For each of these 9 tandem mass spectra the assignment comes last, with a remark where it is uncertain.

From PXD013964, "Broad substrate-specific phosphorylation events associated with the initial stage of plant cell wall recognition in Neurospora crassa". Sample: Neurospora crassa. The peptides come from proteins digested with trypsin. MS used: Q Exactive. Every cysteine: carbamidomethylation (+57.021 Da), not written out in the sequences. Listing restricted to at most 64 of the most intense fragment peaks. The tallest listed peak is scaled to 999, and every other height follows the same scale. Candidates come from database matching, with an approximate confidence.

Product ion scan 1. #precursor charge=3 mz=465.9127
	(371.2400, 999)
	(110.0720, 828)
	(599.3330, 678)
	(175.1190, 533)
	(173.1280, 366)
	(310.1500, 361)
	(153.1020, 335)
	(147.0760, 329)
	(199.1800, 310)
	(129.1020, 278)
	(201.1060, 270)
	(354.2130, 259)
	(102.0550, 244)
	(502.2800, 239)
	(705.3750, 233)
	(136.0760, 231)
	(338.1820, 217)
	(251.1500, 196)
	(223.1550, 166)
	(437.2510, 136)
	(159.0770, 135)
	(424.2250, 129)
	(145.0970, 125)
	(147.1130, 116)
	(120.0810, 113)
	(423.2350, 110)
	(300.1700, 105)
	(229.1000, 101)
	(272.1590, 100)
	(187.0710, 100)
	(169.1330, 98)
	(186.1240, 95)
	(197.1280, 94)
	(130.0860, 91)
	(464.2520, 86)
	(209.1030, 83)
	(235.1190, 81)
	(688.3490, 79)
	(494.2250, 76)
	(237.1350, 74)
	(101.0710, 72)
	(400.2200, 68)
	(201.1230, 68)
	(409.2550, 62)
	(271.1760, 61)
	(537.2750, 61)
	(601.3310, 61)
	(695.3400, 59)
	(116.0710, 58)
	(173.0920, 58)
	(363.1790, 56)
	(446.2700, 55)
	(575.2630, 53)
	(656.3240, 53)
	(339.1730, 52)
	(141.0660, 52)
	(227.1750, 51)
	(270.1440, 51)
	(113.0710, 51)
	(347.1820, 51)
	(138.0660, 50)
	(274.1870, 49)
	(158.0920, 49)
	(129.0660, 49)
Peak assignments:
175.1190  y1 +R
274.1870  y2 +V
371.2400  y3 +P
186.1240  y3++
502.2800  y4 +M
599.3330  y5 +P
300.1700  y5++
173.0920  b2 +TA
310.1500  b3 +H
423.2350  b4 +I
537.2750  b5 +N
695.3400  b7 +TG
158.0920  y1-NH3
354.2130  y3-NH3
339.1730  b7-H2O++
145.0970  a2
141.0660  internal TG-H2O
159.0770  internal TG
169.1330  internal PV-CO
197.1280  internal PV
201.1060  internal PM-CO
209.1030  internal AH
223.1550  internal HI-CO
229.1000  internal PM
251.1500  internal HI
110.0720  Imm-H
Candidates, best first:
#1 TAHINTGTPMPVR isolated at M+1 [0.99]
Calculated monoisotopic mass: 1393.7136 Da
Intensity explained: 56%
Protein: Large ribosomal subunit protein uL11m (mrpl19, Q7RX40)

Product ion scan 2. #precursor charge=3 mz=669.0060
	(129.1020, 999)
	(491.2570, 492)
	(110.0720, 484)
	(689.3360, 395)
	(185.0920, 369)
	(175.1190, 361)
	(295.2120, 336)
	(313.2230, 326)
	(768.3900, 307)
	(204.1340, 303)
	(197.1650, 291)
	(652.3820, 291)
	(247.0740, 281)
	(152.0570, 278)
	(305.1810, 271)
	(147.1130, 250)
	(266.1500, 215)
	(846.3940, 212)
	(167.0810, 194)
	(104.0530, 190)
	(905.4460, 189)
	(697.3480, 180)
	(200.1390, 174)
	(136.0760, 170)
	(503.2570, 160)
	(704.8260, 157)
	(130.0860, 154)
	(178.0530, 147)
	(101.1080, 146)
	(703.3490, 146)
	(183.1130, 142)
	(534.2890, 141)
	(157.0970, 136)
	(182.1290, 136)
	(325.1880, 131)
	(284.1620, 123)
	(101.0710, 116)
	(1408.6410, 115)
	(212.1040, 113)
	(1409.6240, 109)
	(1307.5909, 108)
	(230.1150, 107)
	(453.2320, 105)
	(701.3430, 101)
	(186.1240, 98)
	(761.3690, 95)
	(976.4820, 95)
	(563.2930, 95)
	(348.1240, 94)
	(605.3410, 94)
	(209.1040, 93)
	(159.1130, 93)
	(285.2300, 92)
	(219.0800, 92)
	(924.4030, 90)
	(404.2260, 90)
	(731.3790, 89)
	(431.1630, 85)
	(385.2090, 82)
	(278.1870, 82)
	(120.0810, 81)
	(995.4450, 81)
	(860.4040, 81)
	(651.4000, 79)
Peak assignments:
147.1130  y1 +K
204.1340  y2 +G
305.1810  y3 +T
534.2890  y5 +TQ
697.3480  y6 +Y
768.3900  y7 +A
905.4460  y8 +H
453.2320  y8++
976.4820  y9 +A
1307.5909  y12 +SDE
1408.6410  y13 +T
704.8260  y13++
846.3940  y16++ +PSV
200.1390  b2 +KA
313.2230  b3 +L
129.1020  y1-H2O
130.0860  y1-NH3
186.1240  y2-H2O
182.1290  b2-H2O
183.1130  b2-NH3
295.2120  b3-H2O
101.1080  a1
285.2300  a3
266.1500  internal PSV-H2O
284.1620  internal PSV
385.2090  internal PSVT
101.0710  Imm-Q
110.0720  Imm-H
136.0760  Imm-Y
Candidates, best first:
#1 KALPSVTSDEAHAYTQTGK isolated at M+1 [0.99]
Calculated monoisotopic mass: 2002.9960 Da
Intensity explained: 52%
Protein: Isoleucine--tRNA ligase, cytoplasmic (NCU03575, Q1K4T0)

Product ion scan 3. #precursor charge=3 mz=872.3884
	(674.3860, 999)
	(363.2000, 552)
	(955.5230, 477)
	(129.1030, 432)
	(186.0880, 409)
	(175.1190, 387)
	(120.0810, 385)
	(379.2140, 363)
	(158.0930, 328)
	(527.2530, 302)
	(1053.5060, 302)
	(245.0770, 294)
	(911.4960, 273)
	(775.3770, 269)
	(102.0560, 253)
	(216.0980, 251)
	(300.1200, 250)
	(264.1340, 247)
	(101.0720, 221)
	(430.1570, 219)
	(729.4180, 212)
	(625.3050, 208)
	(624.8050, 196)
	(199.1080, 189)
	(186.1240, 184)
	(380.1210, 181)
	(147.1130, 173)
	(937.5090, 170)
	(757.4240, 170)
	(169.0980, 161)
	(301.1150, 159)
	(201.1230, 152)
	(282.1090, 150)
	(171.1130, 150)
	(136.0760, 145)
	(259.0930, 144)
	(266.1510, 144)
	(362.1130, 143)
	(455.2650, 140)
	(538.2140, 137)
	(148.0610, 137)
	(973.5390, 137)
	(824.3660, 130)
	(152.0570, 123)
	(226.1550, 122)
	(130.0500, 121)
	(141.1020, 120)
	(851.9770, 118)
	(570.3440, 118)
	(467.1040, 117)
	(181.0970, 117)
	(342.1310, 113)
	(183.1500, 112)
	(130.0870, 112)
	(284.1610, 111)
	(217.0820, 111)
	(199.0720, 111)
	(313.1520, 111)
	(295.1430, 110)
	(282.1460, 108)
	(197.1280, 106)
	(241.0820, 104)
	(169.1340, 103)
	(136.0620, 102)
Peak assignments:
175.1190  y1 +R
363.2000  y3 +ST
674.3860  y6 +PTI
1053.5060  y9 +PTT(ph)
527.2530  y9++
186.0880  b2 +NA
301.1150  b3 +D
430.1570  b4 +E
757.4240  y7-H3PO4
379.2140  y7-H3PO4++
955.5230  y9-H3PO4
158.0930  a2
362.1130  internal PTT(ph)-H2O
380.1210  internal PTT(ph)
101.0720  Imm-Q
102.0560  Imm-E
Candidates, best first:
#1 NADEMGDSVSDLSQLPTT(ph)PTISTR [0.85]
#2 something else [0.15]
Calculated monoisotopic mass: 2614.1470 Da
Intensity explained: 41%
Protein: Translation initiation factor eIF2B subunit beta (NCU08952, Q1K6L3)

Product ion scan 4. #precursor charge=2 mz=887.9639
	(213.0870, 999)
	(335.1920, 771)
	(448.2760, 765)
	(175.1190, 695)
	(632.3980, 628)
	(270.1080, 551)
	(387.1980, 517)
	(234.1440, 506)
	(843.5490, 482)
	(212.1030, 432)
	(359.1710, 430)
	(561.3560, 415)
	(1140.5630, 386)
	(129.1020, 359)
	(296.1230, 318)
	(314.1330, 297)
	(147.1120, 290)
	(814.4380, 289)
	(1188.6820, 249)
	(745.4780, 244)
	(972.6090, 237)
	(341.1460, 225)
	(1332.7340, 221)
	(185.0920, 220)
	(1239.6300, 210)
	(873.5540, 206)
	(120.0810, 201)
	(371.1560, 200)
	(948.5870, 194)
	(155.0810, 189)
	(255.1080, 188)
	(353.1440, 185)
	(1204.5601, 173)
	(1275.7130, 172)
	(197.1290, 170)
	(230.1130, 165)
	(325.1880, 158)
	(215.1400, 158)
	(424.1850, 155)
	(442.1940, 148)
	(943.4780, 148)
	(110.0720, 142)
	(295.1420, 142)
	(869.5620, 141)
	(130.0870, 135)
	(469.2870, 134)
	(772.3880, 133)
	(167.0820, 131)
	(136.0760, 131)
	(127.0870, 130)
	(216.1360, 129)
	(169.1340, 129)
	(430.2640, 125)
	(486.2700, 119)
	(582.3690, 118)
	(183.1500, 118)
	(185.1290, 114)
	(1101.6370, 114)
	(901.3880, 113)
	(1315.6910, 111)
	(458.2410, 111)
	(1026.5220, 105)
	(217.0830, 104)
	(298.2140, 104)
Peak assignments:
147.1120  y1 +K
234.1440  y2 +S
335.1920  y3 +T
448.2760  y4 +L
561.3560  y5 +I
632.3980  y6 +A
745.4780  y7 +I
972.6090  y9 +VQ
1101.6370  y10 +E
1188.6820  y11 +S
1275.7130  y12 +S
1332.7340  y13 +G
341.1460  b4
442.1940  b5 +T
901.3880  b10
129.1020  y1-H2O
130.0870  y1-NH3
216.1360  y2-H2O
430.2640  y4-H2O
1315.6910  y13-NH3
814.4380  y16-H2O++
424.1850  b5-H2O
270.1080  internal GPD
296.1230  internal PDT-H2O
298.2140  internal IAI
314.1330  internal PDT
371.1560  internal GPDT
Candidates, best first:
#1 AGPDTGSSEVQIAILTSK isolated at M+1 [0.99]
Calculated monoisotopic mass: 1772.9156 Da
Intensity explained: 48%
Protein: Small ribosomal subunit protein uS15m (mrps28, Q1K5G1)

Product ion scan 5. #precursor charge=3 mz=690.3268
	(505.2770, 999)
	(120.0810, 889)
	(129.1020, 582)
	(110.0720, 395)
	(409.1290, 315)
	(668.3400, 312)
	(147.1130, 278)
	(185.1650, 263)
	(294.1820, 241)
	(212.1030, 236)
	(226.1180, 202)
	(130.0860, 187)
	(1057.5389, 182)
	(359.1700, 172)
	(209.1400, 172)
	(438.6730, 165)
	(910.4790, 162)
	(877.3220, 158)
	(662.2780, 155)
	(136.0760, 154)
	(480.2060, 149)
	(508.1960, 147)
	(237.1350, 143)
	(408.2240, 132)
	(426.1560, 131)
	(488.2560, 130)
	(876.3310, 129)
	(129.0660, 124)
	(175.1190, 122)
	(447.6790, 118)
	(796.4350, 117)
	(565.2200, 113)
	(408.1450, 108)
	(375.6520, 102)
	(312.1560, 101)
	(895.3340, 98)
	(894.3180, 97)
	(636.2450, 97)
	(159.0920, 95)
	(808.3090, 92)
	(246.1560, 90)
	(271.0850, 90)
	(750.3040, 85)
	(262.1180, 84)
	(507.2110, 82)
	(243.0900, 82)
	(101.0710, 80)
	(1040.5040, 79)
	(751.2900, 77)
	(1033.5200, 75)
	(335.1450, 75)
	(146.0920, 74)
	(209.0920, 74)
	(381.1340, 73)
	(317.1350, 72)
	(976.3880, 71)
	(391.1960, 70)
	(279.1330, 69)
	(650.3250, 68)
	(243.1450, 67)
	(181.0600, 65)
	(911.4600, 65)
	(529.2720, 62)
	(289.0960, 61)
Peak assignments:
147.1130  y1 +K
294.1820  y2 +F
408.2240  y3 +N
505.2770  y4 +P
668.3400  y5 +Y
796.4350  y6 +K
910.4790  y7 +N
1057.5389  y8 +F
529.2720  y8++
289.0960  b2 +QC
426.1560  b3 +H
129.1020  y1-H2O
130.0860  y1-NH3
391.1960  y3-NH3
271.0850  b2-H2O
408.1450  b3-H2O
409.1290  b3-NH3
507.2110  b4-H2O
508.1960  b4-NH3
565.2200  b5-NH3
750.3040  b7-H2O
751.2900  b7-NH3
375.6520  b7-H2O++
808.3090  b8-NH3
895.3340  b9-NH3
447.6790  b9-H2O++
101.0710  a1
129.0660  internal GA
209.1400  internal HV-CO
212.1030  internal PN
237.1350  internal HV
243.1450  internal NK
262.1180  internal FN
359.1700  internal PNF
110.0720  Imm-H
120.0810  Imm-F
136.0760  Imm-Y
Candidates, best first:
#1 QCHVGADGSVFNKYPNFK isolated at M+1 [0.99]
Calculated monoisotopic mass: 2066.9632 Da
Intensity explained: 72%
Protein: Phosphotransferase (emp-1, V5IP98)

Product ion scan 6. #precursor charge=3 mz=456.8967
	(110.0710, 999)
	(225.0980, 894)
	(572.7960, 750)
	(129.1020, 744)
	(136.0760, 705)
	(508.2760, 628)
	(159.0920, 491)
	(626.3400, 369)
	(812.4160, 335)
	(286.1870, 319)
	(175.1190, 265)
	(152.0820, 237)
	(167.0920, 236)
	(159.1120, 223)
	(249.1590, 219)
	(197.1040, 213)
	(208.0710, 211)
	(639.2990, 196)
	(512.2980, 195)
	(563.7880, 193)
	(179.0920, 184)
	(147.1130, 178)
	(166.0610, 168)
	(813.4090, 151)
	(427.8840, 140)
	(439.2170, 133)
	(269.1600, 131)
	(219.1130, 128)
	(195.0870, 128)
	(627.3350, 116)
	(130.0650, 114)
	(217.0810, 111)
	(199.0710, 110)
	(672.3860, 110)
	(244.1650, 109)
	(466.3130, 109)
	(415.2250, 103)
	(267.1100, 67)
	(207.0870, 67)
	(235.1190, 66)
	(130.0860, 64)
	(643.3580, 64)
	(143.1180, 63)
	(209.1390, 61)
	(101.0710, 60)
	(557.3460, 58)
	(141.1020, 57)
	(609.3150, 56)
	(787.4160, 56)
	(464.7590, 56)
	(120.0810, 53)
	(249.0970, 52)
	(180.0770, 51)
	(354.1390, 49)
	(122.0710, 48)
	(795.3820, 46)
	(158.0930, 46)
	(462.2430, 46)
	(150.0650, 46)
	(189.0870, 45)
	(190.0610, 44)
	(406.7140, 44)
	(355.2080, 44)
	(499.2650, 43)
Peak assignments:
175.1190  y1 +R
643.3580  y5
415.2250  y6++ +W
464.7590  y7++ +V
508.2760  y8++ +S
572.7960  y9++ +E
427.8840  y10+++ +H
225.0980  b2 +SH
354.1390  b3 +E
158.0930  y1-NH3
512.2980  y4-NH3
626.3400  y5-NH3
812.4160  y6-NH3
406.7140  y6-NH3++
499.2650  y8-H2O++
563.7880  y9-H2O++
207.0870  b2-H2O
197.1040  a2
189.0870  internal ES-CO
199.0710  internal ES-H2O
217.0810  internal ES
249.0970  internal HE-H2O
267.1100  internal HE
355.2080  internal SR(me)P
110.0710  Imm-H
159.0920  Imm-W
Candidates, best first:
#1 SHESVWNSR(me)PR [0.50]
#2 SHESVWNSRPR(me) [0.25]
#3 something else [0.25]
Positional isomers that this scan does not fully resolve.

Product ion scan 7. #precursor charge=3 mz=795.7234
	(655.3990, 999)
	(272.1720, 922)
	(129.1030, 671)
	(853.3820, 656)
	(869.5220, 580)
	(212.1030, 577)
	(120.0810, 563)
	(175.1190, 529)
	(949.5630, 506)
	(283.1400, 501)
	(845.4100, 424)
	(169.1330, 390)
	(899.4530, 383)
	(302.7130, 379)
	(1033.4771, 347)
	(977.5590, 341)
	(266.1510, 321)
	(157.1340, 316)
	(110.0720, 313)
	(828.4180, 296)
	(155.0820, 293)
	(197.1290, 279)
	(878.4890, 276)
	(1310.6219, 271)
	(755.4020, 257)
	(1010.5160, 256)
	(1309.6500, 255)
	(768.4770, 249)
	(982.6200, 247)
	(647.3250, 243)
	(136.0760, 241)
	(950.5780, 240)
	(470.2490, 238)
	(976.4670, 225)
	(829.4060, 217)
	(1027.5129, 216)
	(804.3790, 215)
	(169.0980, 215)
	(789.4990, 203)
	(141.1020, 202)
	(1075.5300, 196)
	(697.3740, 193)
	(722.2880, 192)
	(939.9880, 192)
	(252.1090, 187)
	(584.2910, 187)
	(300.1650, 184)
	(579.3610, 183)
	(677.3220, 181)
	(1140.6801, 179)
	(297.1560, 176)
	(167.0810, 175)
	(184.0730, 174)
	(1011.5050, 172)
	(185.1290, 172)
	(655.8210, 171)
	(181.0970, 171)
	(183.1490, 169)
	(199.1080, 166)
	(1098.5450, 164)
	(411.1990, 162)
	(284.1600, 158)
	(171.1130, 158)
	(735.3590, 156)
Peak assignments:
175.1190  y1 +R
470.2490  y4 +HAS
584.2910  y5 +N
697.3740  y6 +L
828.4180  y7 +M
899.4530  y8 +A
1027.5129  y9 +Q
1098.5450  y10 +A
1310.6219  y12 +PN(deam)
655.8210  y12++
655.3990  b6
976.4670  b9 +S(ph)PG
1075.5300  b10 +V
804.3790  b7-H2O
878.4890  b9-H3PO4
977.5590  b10-H3PO4
110.0720  Imm-H
Candidates, best first:
#1 RLSQVAS(ph)PGVPN(deam)AQAMLNHASR [0.80]
#2 RLSQVAS(ph)PGVPNAQAMLNHASR isolated at M+1 [0.10]
#3 something else [0.10]
A deamidated peptide is hard to tell from a heavier isotope of the unmodified one.
Protein: Transcriptional activator HAP2 (NCU03033, Q7SGY4)

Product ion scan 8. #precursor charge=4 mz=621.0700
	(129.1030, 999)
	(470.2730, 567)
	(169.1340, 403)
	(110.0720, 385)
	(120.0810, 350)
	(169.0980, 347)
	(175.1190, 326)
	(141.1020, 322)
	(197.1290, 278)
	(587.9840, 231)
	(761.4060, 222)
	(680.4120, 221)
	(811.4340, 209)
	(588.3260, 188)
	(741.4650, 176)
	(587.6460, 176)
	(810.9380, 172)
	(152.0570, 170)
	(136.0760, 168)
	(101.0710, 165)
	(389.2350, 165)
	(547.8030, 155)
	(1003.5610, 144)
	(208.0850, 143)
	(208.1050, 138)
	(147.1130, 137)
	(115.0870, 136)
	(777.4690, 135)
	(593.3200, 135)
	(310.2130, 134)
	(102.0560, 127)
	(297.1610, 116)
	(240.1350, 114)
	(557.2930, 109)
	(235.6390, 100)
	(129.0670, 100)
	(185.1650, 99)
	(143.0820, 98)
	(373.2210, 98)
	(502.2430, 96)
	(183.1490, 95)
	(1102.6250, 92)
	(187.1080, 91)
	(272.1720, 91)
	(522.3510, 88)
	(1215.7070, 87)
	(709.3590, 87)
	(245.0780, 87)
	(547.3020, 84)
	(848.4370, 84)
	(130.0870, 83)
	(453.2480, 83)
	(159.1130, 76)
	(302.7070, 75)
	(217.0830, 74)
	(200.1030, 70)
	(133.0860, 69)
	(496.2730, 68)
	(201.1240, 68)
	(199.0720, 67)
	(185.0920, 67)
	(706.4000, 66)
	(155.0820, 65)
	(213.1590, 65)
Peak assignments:
175.1190  y1 +R
593.3200  y5
297.1610  y5++
761.4060  y7 +PA
848.4370  y8 +S
709.3590  y20+++
169.0980  b2 +AP
141.1020  a2
240.1350  internal PAA
110.0720  Imm-H
Candidates, best first:
#1 APVSAS(ph)PLLPRSPAAHSPAPPHSR isolated at M+1 [0.50]
#2 APVSASPLLPRS(ph)PAAHSPAPPHSR isolated at M+1 [0.20]
#3 APVS(ph)ASPLLPRSPAAHSPAPPHSR isolated at M+1 [0.15]
#4 something else [0.15]
Positional isomers that this scan does not fully resolve.
Protein: Tetratricopeptide repeat protein 15 (NCU04498, V5IP18)

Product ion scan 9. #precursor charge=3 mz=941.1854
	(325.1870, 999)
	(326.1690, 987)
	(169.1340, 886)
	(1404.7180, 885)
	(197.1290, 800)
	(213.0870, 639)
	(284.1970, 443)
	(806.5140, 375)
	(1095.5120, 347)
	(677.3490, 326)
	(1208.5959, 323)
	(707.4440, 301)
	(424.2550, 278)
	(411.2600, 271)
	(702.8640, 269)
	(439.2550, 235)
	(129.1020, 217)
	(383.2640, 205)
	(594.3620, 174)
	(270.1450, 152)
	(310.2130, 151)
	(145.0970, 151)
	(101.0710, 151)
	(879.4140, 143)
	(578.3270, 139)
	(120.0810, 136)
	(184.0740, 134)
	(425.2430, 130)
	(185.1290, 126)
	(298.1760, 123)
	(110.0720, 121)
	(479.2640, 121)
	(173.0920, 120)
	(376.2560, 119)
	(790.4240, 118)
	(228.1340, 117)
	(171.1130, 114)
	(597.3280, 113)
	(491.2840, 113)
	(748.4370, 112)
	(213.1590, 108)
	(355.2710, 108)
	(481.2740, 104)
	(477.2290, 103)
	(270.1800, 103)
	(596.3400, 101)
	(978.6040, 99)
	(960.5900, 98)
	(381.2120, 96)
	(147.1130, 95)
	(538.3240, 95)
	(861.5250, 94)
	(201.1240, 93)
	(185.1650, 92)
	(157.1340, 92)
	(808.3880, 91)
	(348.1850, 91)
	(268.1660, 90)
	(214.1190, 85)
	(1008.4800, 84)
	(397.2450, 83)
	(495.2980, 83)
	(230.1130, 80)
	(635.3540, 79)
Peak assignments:
147.1130  y1 +K
376.2560  y3 +TK
491.2840  y4 +D
1008.4800  y8
1095.5120  y9 +S
1208.5959  y10 +I
1404.7180  y12 +PV
702.8640  y12++
173.0920  b2 +TA
270.1450  b3 +P
596.3400  b6 +VQV
978.6040  b10
129.1020  y1-H2O
479.2640  b5-H2O
578.3270  b6-H2O
635.3540  b7-H2O
748.4370  b8-H2O
861.5250  b9-H2O
960.5900  b10-H2O
145.0970  a2
268.1660  internal APV
270.1800  internal VGL
284.1970  internal GLL
310.2130  internal LVP
325.1870  internal PVQ
326.1690  internal PDL
383.2640  internal VGLL
397.2450  internal PVIS
424.2550  internal PVQV
439.2550  internal PDLI
481.2740  internal PVQVG
594.3620  internal PVQVGL
597.3280  internal PVISEA
101.0710  Imm-Q
Candidates, best first:
#1 TAPVQVGLLVPDLIPVISEAMWDTKK isolated at M+1 [0.99]
Calculated monoisotopic mass: 2819.5507 Da
Intensity explained: 56%
Protein: Elongation factor 3 (NCU07922, Q7S9Z6)